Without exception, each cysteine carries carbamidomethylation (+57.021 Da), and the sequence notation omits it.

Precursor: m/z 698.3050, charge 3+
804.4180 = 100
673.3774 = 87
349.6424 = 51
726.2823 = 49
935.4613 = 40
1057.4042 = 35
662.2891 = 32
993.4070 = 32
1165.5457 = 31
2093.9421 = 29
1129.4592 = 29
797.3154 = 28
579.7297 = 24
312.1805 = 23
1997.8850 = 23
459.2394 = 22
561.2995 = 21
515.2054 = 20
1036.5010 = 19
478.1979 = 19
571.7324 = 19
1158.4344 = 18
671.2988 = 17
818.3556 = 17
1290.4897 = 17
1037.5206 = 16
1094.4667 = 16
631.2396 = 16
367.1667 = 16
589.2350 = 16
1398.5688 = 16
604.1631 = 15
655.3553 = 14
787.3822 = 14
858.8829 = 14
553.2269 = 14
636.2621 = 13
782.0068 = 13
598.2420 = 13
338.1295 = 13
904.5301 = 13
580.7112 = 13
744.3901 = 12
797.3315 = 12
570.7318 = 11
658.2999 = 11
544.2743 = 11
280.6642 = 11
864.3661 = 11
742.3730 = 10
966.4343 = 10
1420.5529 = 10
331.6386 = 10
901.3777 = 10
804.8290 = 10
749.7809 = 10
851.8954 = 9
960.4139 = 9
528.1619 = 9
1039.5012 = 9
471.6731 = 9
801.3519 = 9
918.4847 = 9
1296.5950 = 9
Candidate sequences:
- PSQM[Oxidation]EHAMETMMLTFHR - 99%
Mods: oxidation on M4
Calculated mass: 2091.8999 Da
Bond coverage: 10 of 16
Protein match: Protein S100-A10 (S100a10, P08207)
Neutral mass: 2091.893 Da
What each peak is:
- 804.4180: y6
- 673.3774: y5
- 726.2823: b6
- 935.4613: y7
- 1057.4042: b9
- 662.2891: b6-CH4SO
- 993.4070: b9-CH4SO
- 1165.5457: y9
- 579.7297: b10(2+)
- 312.1805: y2
- 459.2394: y3
- 1036.5010: y8
- 1158.4344: b10
- 589.2350: b5
- 655.3553: y5-H2O
- 787.3822: y6-NH3
- 797.3315: b7
- 570.7318: b10-H2O(2+)
- 864.3661: b8-CH4SO
- 1420.5529: b12
- 1296.5950: y10

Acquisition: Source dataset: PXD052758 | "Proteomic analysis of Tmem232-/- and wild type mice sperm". Taxon: Mus musculus. Sample details: material: sperm from caudal epididymis; time: 8 weeks old; multiplexed genotypes: Tmem232 knockout and wild type. Enzyme: trypsin. Instrument of acquisition: timsTOF Pro. Processing: isotope clusters collapsed and converted to charge 1; other peaks left as measured.